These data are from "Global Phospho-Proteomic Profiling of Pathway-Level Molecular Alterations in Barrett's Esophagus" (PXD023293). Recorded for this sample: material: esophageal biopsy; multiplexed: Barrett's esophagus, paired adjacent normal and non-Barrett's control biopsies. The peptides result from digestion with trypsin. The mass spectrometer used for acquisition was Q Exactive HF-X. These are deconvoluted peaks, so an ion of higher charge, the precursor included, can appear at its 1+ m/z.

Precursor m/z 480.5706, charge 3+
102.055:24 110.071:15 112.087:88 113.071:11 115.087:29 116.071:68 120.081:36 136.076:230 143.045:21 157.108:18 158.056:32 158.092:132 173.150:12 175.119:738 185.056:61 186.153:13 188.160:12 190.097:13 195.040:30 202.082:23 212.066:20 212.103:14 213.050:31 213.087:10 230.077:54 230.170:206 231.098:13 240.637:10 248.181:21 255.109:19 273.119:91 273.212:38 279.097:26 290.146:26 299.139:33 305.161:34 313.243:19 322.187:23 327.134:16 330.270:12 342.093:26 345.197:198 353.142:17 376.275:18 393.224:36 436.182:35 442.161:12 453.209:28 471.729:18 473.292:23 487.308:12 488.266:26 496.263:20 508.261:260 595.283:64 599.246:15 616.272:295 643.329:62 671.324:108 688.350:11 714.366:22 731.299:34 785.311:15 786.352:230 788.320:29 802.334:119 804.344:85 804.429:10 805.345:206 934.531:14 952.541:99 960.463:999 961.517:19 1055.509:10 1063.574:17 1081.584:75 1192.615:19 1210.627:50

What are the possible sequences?
* DNEEK[+229.1629]DSAFR, confident

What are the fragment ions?
102.055 E immonium, 112.087 R-NH3 immonium, 120.081 F immonium, 157.108 y1-H2O, 158.092 y1-NH3, 175.119 y1, 202.082 a2, 212.066 b2-H2O, 213.050 b2-NH3, 230.077 b2, 230.170 intact tag, 305.161 y2-NH3, 322.187 y2, 342.093 b3-NH3, 393.224 y3, 473.292 K[+229.1629]D internal, 487.308 EK[+229.1629] internal, 595.283 y5, 934.531 y6-H2O, 952.541 y6, 1063.574 y7-H2O, 1081.584 y7, 1192.615 y8-H2O, 1210.627 y8

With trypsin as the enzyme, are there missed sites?
The number of missed sites is 1: after K5.